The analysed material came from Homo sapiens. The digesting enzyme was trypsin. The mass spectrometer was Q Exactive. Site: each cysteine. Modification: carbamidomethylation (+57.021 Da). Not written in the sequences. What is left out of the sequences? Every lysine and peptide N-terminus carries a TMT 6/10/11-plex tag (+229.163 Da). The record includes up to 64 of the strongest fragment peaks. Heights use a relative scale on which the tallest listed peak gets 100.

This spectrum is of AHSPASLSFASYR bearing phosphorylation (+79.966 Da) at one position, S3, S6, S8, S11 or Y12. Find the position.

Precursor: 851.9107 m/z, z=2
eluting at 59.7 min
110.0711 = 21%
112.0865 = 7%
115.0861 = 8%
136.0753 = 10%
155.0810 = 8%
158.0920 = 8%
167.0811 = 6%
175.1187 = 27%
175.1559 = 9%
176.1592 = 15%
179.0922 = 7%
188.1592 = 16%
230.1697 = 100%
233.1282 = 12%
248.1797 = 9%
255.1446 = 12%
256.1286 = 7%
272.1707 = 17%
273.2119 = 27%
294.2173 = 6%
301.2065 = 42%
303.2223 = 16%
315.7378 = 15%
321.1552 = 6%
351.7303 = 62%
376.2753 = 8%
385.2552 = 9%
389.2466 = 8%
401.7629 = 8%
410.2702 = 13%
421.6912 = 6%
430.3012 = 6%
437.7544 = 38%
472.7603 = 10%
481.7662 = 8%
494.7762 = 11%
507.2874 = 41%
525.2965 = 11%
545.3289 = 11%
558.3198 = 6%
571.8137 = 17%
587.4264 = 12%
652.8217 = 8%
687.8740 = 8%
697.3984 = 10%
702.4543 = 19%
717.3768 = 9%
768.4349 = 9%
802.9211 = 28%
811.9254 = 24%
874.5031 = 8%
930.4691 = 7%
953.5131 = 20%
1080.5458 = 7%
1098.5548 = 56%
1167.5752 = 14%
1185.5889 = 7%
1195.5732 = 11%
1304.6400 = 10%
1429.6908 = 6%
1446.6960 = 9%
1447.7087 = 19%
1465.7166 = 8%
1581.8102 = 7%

The location is S3: AHS[+79.9663]PASLSFASYR. Localization to S3 is in line with y8 at 930.4691 and y10 at 1098.5548; localization to S6 is not. Checked against y8 at 930.4691 and y10 at 1098.5548: S3 fits, no fit for S8. A modification at S3 accounts for y8 at 930.4691 and y10 at 1098.5548, whereas one at S11 does not.

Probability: 99%
Explained peaks: 230.1697 -> whole tag, 1098.5548 -> y10, 301.2065 -> b1, 507.2874 -> b3-H3PO4, 802.9211 -> p-H3PO4^2, 175.1187 -> y1, 273.2119 -> a1, 110.0711 -> H immonium, 1167.5752 -> y11-H3PO4, 410.2702 -> a2, 136.0753 -> Y immonium, 1304.6400 -> y12-H3PO4, 652.8217 -> y12-H3PO4^2, 481.7662 -> b8-H3PO4^2, 158.0920 -> y1-NH3, 1080.5458 -> y10-H2O, 930.4691 -> y8, 112.0865 -> R-NH3 immonium, 256.1286 -> int(PAS), 321.1552 -> y2-NH3, 421.6912 -> b6-H2O^2